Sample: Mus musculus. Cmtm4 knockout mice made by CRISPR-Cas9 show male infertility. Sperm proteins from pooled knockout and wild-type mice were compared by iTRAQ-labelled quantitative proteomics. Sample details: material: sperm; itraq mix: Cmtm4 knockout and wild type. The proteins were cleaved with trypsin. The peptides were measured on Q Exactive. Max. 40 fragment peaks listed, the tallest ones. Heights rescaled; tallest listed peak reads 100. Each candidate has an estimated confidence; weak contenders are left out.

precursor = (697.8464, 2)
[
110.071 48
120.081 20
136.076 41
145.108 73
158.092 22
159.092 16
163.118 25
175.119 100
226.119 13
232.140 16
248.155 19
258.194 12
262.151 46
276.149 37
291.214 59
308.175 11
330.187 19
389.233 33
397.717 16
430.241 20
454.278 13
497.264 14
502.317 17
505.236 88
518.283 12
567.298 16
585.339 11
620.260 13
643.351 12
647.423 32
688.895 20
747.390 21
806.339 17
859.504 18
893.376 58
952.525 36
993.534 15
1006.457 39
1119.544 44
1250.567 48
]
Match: [iTRAQ4plex]-MLLSWDGGESR
Conf.: secure
Alternative assignments: none in contention
Molecular formula: C57[13C]3H95N16[15N]O19S
Mass error: +0.0 ppm
Matched intensity: 52%
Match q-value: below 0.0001
Source protein: Protein FAM91A1 (Fam91a1, Q3UVG3)
Taxon: Mus musculus
Order not fixed by the main ion series: G7-E9
Peak labels:
[
110.071 48 "?"
120.081 20 "?"
136.076 41 "?"
145.108 73 "tag ion"
158.092 22 "y_1-NH3+"
159.092 16 "imm. W"
163.118 25 "?"
175.119 100 "y_1+"
226.119 13 "?"
232.140 16 "?"
248.155 19 "a_1+"
258.194 12 "?"
262.151 46 "y_2+"
276.149 37 "b_1+"
291.214 59 "?"
308.175 11 "?"
330.187 19 "?"
389.233 33 "b_2+"
397.717 16 "?"
430.241 20 "?"
454.278 13 "?"
497.264 14 "?"
502.317 17 "b_3+"
505.236 88 "y_5+"
518.283 12 "?"
567.298 16 "?"
585.339 11 "?"
620.260 13 "y_6+"
643.351 12 "?"
647.423 32 "?"
688.895 20 "?"
747.390 21 "?"
806.339 17 "y_7+"
859.504 18 "?"
893.376 58 "y_8+"
952.525 36 "?"
993.534 15 "?"
1006.457 39 "y_9+"
1119.544 44 "y_10+"
1250.567 48 "?"
]